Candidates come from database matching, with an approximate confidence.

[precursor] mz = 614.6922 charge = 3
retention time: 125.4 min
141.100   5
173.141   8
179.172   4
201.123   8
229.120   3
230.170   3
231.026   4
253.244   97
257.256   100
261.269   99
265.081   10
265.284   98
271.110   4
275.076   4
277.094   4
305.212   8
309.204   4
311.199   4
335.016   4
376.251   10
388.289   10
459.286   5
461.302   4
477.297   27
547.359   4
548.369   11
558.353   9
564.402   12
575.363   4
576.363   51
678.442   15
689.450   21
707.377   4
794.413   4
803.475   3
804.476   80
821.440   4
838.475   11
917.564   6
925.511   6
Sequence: (+304.21)-ATVLDLSC(+57.02)NK(+304.21)L
Reliability: 0.99
Formula: C68[13C]14H142N16[15N]4O24S | Calculated mass: 1841.0578 Da | Precursor mass error: -1.6 ppm | Matched intensity: 37% | Bonds covered: 9 of 10 | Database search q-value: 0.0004 | Observed mass: 1841.055 Da
Fragment ions: cleaved tag (305.21), b1 (376.25), b2-H2O (459.29), b2 (477.30), a3 (548.37), b3-H2O (558.35), y2 (564.40), b3 (576.36), y3 (678.44), b4 (689.45), int C(+57.02)NK(+304.21) (707.38), int SC(+57.02)NK(+304.21) (794.41), b5 (804.48), y4-NH3 (821.44), y4 (838.48), b6 (917.56), y5 (925.51)

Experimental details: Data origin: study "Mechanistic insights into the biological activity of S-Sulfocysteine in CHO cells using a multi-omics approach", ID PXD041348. The material is from Cricetulus griseus. The study examines how S-sulfocysteine, a cysteine derivative used in feeds, is taken up and metabolized by antibody-producing CHO-K1 GS cells during a fed-batch process. Cells fed cysteine or S-sulfocysteine were sampled over culture days for metabolomics and TMT-based proteomics. These runs are high-pH fractions of one TMT-multiplexed day-10 proteome sample. Sample conditions: run type: fraction series; strain: CHO-K1 GS; material: cells; extract: tryptic peptides, high pH reversed-phase fraction; fraction: fraction 3. The sample was digested using trypsin. Recorded on timsTOF Pro.